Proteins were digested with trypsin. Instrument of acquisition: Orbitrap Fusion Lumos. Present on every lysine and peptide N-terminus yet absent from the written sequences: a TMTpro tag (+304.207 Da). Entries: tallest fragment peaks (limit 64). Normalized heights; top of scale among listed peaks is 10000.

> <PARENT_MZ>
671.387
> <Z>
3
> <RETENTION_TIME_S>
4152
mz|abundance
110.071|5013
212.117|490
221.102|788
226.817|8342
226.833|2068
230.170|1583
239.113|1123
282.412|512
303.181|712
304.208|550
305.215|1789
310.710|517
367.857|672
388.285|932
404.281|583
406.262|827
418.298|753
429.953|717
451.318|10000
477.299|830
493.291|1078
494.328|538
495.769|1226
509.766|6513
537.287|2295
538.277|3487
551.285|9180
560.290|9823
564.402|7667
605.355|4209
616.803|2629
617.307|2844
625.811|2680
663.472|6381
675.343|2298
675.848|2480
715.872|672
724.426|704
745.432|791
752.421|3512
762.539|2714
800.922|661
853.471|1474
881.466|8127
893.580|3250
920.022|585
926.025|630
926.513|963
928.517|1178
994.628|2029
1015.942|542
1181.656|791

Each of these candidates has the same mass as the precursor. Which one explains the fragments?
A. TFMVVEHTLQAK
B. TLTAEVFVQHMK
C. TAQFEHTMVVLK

Selected: C, TAQFEHTMVVLK.

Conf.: 0.99
Fragment assignments: 110.071 [immonium H], 221.102 [internal HT-H2O], 239.113 [internal HT], 305.215 [whole tag], 406.262 [b1], 451.318 [y1], 477.299 [b2], 509.766 [b6(2+)], 551.285 [b7-H2O(2+)], 560.290 [b7(2+)], 564.402 [y2], 605.355 [b3], 616.803 [b8-H2O(2+)], 617.307 [b8-H2O(2+) isotope], 625.811 [b8(2+)], 663.472 [y3], 675.343 [b9(2+)], 675.848 [b9(2+) isotope], 715.872 [b10-H2O(2+)], 724.426 [a4], 752.421 [b4], 762.539 [y4], 853.471 [a5], 881.466 [b5], 893.580 [y5], 994.628 [y6]